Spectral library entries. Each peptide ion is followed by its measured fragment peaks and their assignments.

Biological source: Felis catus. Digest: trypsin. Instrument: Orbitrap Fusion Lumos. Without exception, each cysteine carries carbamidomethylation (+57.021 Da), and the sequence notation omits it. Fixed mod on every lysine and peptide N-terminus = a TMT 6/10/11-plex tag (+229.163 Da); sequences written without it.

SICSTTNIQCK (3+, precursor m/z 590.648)
1) 110.0708   7
2) 133.0426   7 <C(cam) immonium>
3) 175.1184   18
4) 185.0912   5
5) 200.1389   10
6) 201.6487   5
7) 216.0974   7 <internal TN>
8) 230.1696   43 <cleaved tag>
9) 248.1803   36
10) 268.6563   7 <y2++>
11) 284.6682   8
12) 317.2021   6 <b1>
13) 323.6798   12
14) 324.1727   6 <y3-NH3++>
15) 331.2171   5
16) 371.6898   5
17) 376.2751   46 <y1>
18) 380.6961   9
19) 413.2100   6
20) 422.2144   14
21) 430.2859   24 <b2>
22) 431.2203   24
23) 447.3123   6
24) 459.2762   5
25) 471.2907   7
26) 473.3284   5
27) 499.3068   5
28) 535.8107   6
29) 536.3059   100 <y2>
30) 553.7861   7
31) 558.8554   34
32) 562.3232   6 <a3>
33) 585.0043   5
34) 585.3328   10
35) 646.3531   6 <y3-H2O>
36) 647.3373   27 <y3-NH3>
37) 659.3370   11 <b4-H2O>
38) 664.3640   76 <y3>
39) 673.8806   10
40) 674.3464   7
41) 677.3483   30 <b4>
42) 701.4030   9
43) 728.4128   12
44) 734.3720   5
45) 742.4102   25
46) 750.4008   8 <a5>
47) 760.3851   14 <b5-H2O>
48) 762.4212   36
49) 771.4248   8
50) 777.4484   13 <y4>
51) 778.3946   25 <b5>
52) 798.9482   9
53) 806.9457   11
54) 807.4447   27
55) 823.4438   5
56) 861.4323   23 <b6-H2O>
57) 879.4428   22 <b6>
58) 891.4896   8 <y5>
59) 965.4901   9 <a7>
60) 975.4762   7 <b7-H2O>
61) 993.4850   48 <b7>
62) 1022.5522   6
63) 1023.5430   9
64) 1106.5723   6 <b8>
Match probability: 0.99

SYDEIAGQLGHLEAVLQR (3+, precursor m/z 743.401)
1) 101.0705   18 <Q immonium>
2) 110.0709   53 <H immonium>
3) 120.0803   35
4) 133.0604   24
5) 136.0754   20 <Y immonium>
6) 175.1186   40 <y1>
7) 226.1181   17
8) 230.1697   82 <cleaved tag>
9) 303.1772   100 <y2>
10) 340.1610   18
11) 343.2530   31
12) 376.2751   72
13) 442.6974   13
14) 454.7321   15
15) 456.3388   18
16) 483.2792   14 <y8++>
17) 489.3589   17
18) 524.3472   14
19) 541.3032   28
20) 543.3712   16
21) 544.3710   20
22) 550.3041   17
23) 586.3701   17 <y5>
24) 595.2926   33 <b3>
25) 614.3241   51
26) 614.4070   18
27) 615.4104   57
28) 629.3604   30
29) 632.4358   25
30) 684.4470   16
31) 686.8586   15
32) 700.8510   21 <b11++>
33) 705.3403   17
34) 715.4090   44 <y6>
35) 715.4733   13
36) 723.3410   13
37) 724.3353   80 <b4>
38) 725.3543   61
39) 802.5236   21
40) 828.4924   50 <y7>
41) 837.4167   40 <b5>
42) 870.5000   28
43) 898.4664   17
44) 899.4713   29
45) 908.4552   21 <b6>
46) 917.5525   17
47) 965.4748   25 <b7>
48) 975.3920   14
49) 998.5577   15
50) 1022.5746   52 <y9>
51) 1030.6362   16
52) 1041.5336   18
53) 1081.5945   21
54) 1093.5311   27 <b8>
55) 1099.6075   18
56) 1110.7002   13
57) 1135.6603   15 <y10>
58) 1143.7118   21
59) 1154.6245   12
60) 1263.6294   15 <b10>
61) 1328.8383   28
62) 1330.8204   16
63) 1331.8528   19
64) 1947.4893   15
Match probability: 0.99